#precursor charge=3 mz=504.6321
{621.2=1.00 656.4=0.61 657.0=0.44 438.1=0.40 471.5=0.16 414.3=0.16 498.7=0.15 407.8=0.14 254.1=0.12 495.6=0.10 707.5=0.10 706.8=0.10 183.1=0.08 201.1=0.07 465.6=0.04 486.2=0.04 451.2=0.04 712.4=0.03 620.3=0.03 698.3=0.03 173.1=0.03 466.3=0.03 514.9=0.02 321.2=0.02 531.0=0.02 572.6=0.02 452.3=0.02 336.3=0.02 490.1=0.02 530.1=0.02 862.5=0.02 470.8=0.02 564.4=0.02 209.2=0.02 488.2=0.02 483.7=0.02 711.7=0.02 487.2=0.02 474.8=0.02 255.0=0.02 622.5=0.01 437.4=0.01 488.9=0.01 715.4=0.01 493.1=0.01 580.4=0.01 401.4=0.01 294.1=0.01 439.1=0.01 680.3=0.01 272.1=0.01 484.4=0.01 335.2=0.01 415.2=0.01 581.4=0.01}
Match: VTAPDVDLHLK[TMTpro], 0.99
PTMs: a TMTpro tag on K11; Molecular formula: C62[13C]7H115N15[15N]2O20; Explained intensity: 67%; Organism: Homo sapiens
Peak annotations: {"a2": 173.1, "b2-H2O": 183.1, "b2": 201.1, "b3-H2O": 254.1, "y4^2": 407.8, "y8^3": 414.3, "y9^3": 438.1, "y1": 451.2, "parent-H2O^3": 498.7, "y6^2": 514.9, "y7^2": 572.6, "y8^2": 621.2, "y9^2": 656.4, "b7": 698.3, "y10^2": 706.8}

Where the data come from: In terms of species, the sample is from Homo sapiens. The sample: strain: HEK293A; material: cells; extract: streptavidin pulldown of biotinylated proteins; multiplexed conditions: Galphaq(Q209L)-TurboID, Galphaq(wild type)-TurboID, TurboID-CaaX control. Proteins were proteolysed with trypsin. Instrument = Orbitrap Fusion; fragmentation = CID. Fragment tolerance: 0.5 m/z.